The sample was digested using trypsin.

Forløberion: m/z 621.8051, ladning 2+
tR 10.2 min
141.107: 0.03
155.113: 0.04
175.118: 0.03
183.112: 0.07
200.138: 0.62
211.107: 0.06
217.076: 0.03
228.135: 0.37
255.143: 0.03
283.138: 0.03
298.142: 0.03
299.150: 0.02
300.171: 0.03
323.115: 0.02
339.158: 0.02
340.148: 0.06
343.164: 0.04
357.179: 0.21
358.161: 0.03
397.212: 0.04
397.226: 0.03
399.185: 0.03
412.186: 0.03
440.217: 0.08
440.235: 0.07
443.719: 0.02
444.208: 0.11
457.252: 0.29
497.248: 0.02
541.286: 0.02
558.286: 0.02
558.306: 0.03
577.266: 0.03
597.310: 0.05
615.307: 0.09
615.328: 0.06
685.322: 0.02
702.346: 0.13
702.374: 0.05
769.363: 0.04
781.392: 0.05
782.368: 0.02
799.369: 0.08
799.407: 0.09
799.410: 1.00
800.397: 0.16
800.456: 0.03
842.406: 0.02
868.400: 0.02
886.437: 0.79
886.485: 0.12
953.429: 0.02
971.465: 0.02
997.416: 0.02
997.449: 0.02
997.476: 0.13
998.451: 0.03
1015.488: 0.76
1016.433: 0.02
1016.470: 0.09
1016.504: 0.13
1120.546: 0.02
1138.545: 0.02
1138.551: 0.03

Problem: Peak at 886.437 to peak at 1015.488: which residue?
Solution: The match is glutamate (E): gap 129.051, residue mass 129.043.

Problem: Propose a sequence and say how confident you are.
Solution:
- NIESPSGTPGGAR [0.99]

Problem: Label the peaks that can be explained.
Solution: 175.12 = y_1 | 200.14 = a_2 | 211.11 = b_2-NH3 | 228.14 = b_2 | 340.15 = b_3-NH3 | 343.16 = y_8-NH3++ | 357.18 = b_3 | 440.22 = y_5-NH3 | 443.72 = y_10++ | 444.21 = b_4 | 457.25 = y_5 | 558.31 = y_6 | 597.31 = y_7-H2O | 615.33 = y_7 | 685.32 = b_7 | 702.35 = y_8 | 781.39 = y_9-H2O | 782.37 = y_9-NH3 | 799.41 = y_9 | 886.44 = y_10 | 997.45 = b_11 | 997.48 = y_11-H2O | 998.45 = y_11-NH3 | 1015.49 = y_11

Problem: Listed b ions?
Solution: b2, b3, b4, b7 and b11.

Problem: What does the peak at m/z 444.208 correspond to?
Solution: Identity of m/z 444.208: b_4 - the first 4 residues (NIES), charge 1+.

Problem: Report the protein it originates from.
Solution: Pesticidal crystal protein Cry2Ad (cry2Ad, Q9RMG3), residues 449 to 461 (not unique: other genes encoding it, 14).

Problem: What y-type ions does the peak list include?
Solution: y1, y5, y6, y7, y8, y9, y10 and y11.